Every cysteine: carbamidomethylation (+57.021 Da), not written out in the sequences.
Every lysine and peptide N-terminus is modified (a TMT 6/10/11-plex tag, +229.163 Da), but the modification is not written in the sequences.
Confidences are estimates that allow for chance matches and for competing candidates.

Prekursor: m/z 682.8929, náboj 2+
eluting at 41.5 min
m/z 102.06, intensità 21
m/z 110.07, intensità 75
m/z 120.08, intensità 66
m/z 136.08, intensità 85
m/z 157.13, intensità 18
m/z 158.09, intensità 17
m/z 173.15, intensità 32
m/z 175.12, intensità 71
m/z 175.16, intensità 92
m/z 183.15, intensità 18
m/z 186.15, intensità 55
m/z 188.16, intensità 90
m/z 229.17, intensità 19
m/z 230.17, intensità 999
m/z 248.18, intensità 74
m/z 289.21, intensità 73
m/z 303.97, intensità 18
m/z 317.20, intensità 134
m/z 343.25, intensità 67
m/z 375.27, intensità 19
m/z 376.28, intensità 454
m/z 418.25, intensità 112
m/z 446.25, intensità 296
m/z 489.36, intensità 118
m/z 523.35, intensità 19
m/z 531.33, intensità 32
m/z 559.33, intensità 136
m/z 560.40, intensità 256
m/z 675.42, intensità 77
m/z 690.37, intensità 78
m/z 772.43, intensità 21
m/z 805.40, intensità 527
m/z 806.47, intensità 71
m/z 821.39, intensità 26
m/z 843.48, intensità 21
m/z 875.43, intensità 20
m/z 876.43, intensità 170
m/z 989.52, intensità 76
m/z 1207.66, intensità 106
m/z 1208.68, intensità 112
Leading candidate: SELMDAIK
Assignment confidence: confident, 99%
Alternatives: none
Molecular formula: C54[13C]8H107N11[15N]2O18S | Intensity explained: 76% | Precursor neutral mass: 1363.771 Da | Residues the ladder does not order: none
Explained peaks:
* 230.17 = tag ion
* 805.40 = b5
* 376.28 = y1
* 446.25 = b2
* 560.40 = y3
* 876.43 = b6
* 559.33 = b3
* 317.20 = b1
* 489.36 = y2
* 418.25 = a2
* 690.37 = b4
* 675.42 = y4
* 989.52 = b7
* 289.21 = a1
* 806.47 = y5
* 531.33 = a3
* 102.06 = imm E

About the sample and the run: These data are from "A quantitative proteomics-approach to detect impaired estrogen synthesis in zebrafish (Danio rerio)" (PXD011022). Taxon: Danio rerio. Zebrafish were exposed for 21 days to the aromatase inhibitor fadrozole at 0, 0.1, 1 and 10 µg/L in a fish short-term reproduction assay to link aromatase inhibition with reproductive effects. Liver and gonad proteomes of each sex were quantified by TMT-6plex, with the dose groups and replicates pooled into one multiplexed run per tissue. Tissue homogenized in urea/thiourea/CHAPS/TEAB; TCEP reduction, iodoacetamide alkylation, overnight trypsin digestion; TMT-6plex labelling and pooling; nanoLC gradient 5–95% acetonitrile, data-dependent acquisition on Q Exactive. Conditions of this sample: material: testis; time: 21 days exposure. Digestion of the proteins employed trypsin. The instrument in this experiment was Q Exactive.